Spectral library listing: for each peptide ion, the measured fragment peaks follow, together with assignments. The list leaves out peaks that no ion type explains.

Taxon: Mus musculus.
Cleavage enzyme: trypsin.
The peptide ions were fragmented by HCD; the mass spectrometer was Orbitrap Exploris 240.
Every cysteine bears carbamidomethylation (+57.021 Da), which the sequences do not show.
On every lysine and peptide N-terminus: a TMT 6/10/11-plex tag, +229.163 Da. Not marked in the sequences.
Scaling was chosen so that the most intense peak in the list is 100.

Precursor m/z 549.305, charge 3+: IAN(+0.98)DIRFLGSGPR
(112.085 8) [R-17 immonium]
(120.079 11) [F immonium]
(158.090 3) [y1-17]
(175.116 8) [y1]
(230.166 20) [whole tag]
(255.141 12) [y2-17]
(270.188 4) [int IR]
(272.167 2) [y2]
(312.162 5) [y3-17]
(315.254 10) [a1]
(343.249 13) [b1]
(386.291 2) [a2]
(414.285 14) [b2]
(416.218 3) [y4]
(436.734 4) [y8-17^2+]
(445.247 4) [y8^2+]
(456.213 3) [y5-17]
(457.262 3) [b6^2+]
(473.238 17) [y5]
(493.277 3) [y9-17^2+]
(501.788 100) [y9^2+]
(529.310 18) [b3]
(559.300 9) [y10^2+]
(586.321 14) [y6]
(616.342 3) [a4]
(616.813 5) [y11^2+]
(643.332 2) [y12-18^2+]
(644.335 59) [b4]
(650.356 2) [b10-18^2+]
(652.328 4) [y12^2+]
(687.870 4) [b11^2+]
(733.387 28) [y7]
(757.418 2) [b5]
(872.459 12) [y8-17]
(896.484 3) [b6-17]
(985.545 2) [y9-17]
(1286.636 2) [y12-17]
Match probability: 0.99